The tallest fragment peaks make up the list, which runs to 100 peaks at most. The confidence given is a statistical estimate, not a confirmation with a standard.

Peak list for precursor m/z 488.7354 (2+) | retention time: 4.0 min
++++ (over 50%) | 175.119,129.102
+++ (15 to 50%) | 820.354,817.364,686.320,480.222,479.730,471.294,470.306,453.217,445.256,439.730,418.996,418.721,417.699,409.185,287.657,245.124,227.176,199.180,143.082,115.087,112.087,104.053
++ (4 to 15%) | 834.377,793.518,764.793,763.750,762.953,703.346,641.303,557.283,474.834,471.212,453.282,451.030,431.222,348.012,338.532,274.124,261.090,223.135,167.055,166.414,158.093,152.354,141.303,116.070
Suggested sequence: AAMEENRR
Reliability: 0.99
Modified residues: none
Theoretical neutral mass: 975.4556 Da
Share of listed intensity explained: 53%
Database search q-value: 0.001
Source protein: TCP domain-containing protein (Mp_7g09490, A0AAF6BXS8)
Observed mass: 975.456 Da
Fragment assignments: 175.119 y1; 115.087 a2; 104.053 immonium M; 817.364 y6-NH3; 686.320 y5-NH3; 143.082 b2; 417.699 y6²⁺; 112.087 immonium R-NH3; 480.222 prec-NH3²⁺; 453.217 y7²⁺; 445.256 y3; 287.657 y4²⁺; 479.730 prec-H2O²⁺; 409.185 y6-NH3²⁺; 557.283 y4-NH3; 261.090 internal ME; 703.346 y5; 158.093 y1-NH3; 274.124 b3; 834.377 y6

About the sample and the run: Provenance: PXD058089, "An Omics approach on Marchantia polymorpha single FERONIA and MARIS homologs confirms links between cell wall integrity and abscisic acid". Sample from Marchantia polymorpha. The sample: run type: fraction series; material: thallus with rhizoids; pooled conditions: Tak-1, Tak-2, Mpfer-1, Mpmri-1; extract: strong cation exchange fractionation; fraction: SCX fraction 8. Peptides were generated by digestion with trypsin. Fragmentation was carried out by HCD, with Q Exactive Plus as the instrument.